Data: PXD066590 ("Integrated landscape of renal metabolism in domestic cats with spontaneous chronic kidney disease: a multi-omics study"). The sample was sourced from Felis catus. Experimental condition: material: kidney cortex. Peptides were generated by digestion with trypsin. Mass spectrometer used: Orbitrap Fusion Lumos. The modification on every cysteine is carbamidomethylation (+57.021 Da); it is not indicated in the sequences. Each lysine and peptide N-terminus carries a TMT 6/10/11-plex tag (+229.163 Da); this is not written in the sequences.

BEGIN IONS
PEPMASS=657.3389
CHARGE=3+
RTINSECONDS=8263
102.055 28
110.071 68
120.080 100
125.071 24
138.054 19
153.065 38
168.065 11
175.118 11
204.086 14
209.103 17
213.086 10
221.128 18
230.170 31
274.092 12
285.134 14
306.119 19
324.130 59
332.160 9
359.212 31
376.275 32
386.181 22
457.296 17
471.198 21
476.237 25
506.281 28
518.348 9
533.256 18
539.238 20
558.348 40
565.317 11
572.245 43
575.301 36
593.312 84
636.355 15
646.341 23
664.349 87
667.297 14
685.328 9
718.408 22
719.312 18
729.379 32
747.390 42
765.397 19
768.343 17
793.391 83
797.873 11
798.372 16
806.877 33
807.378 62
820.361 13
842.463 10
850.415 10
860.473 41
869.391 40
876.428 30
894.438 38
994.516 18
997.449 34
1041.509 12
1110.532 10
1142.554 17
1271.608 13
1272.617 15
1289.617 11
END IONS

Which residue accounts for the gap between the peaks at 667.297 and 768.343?
The interval measures 101.046 and matches threonine (T), residue mass 101.048.

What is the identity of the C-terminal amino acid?
Arginine (R)

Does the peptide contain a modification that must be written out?
Yes, the following: deamidation on N2.

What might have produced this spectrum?
MN(deam)GLTIIQTTQGFCR
Assignment confidence: firm, 98%

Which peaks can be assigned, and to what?
y(1) +R = 175.118 | y(4) +GFC = 539.238 | y(5) +Q = 667.297 | y(6) +T = 768.343 | y(7) +T = 869.391 | y(8) +Q = 997.449 | y(9) +I = 1110.532 | b(2) +MN(deam) = 476.237 | b(3) +G = 533.256 | b(4) +L = 646.341 | b(5) +T = 747.390 | b(6) +I = 860.473 | b(5)-H2O = 729.379 | b(6)-H2O = 842.463 | Imm-F = 120.080 | tag ion = 230.170

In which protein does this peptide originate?
Phosphoglucomutase 2 (PGM2, A0ABI7YVM4), residues 73 to 87.